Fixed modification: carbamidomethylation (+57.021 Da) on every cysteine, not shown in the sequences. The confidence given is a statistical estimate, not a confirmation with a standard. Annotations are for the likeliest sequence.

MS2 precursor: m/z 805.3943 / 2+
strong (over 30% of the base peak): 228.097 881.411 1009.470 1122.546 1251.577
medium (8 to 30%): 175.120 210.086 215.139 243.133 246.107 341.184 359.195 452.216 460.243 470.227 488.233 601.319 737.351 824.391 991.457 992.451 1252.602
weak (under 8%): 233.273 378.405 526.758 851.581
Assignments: y1 +R at 175.120, y6 at 737.351, y7 +S at 824.391, y8 +G at 881.411, y9 +Q at 1009.470, y10 +I at 1122.546, y11 +E at 1251.577, b3 +GST at 246.107, b4 +L at 359.195, b5 +E at 488.233, b6 +I at 601.319, y9-H2O at 991.457, y9-NH3 at 992.451, b3-H2O at 228.097, b4-H2O at 341.184, b5-H2O at 470.227, a5 at 460.243, int TL at 215.139, int LE at 243.133
ID: GSTLEIQGSSAQFER
Reliability: 0.99
Next best: none found
Molecular formula: C67H108N20O26
Calculated mass: 1608.7744 Da
Precursor error: -0.2 ppm
Taxon: Olea europaea
Observed mass: 1608.774 Da
Order taken from the database: G1-T3, S10-E14

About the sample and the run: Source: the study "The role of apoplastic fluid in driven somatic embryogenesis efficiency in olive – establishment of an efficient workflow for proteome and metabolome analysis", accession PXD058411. The sample is from Olea europaea subsp. europaea. The study develops a workflow to analyse proteins and metabolites secreted by olive embryogenic cultures into their liquid conditioned medium, to explore factors affecting somatic embryogenesis competence. Secreted proteins were concentrated by lyophilization, precipitated, and identified by LC-MS/MS, while metabolites were profiled by NMR against fresh control medium. Conditioned medium centrifuged, filtered (0.45/0.22 µm), lyophilized, TCA/acetone precipitated (or loaded directly), S-Trap trypsin digestion, C18 StageTip cleanup; nanoLC on 50 cm C18, 90 min gradient, Orbitrap Exploris 240 positive DDA top20 HCD. The sample: strain: cultivar Galega vulgar, embryogenic line; material: conditioned culture medium (secretome). Digestion enzyme: trypsin. Instrument of acquisition: Orbitrap Exploris 240.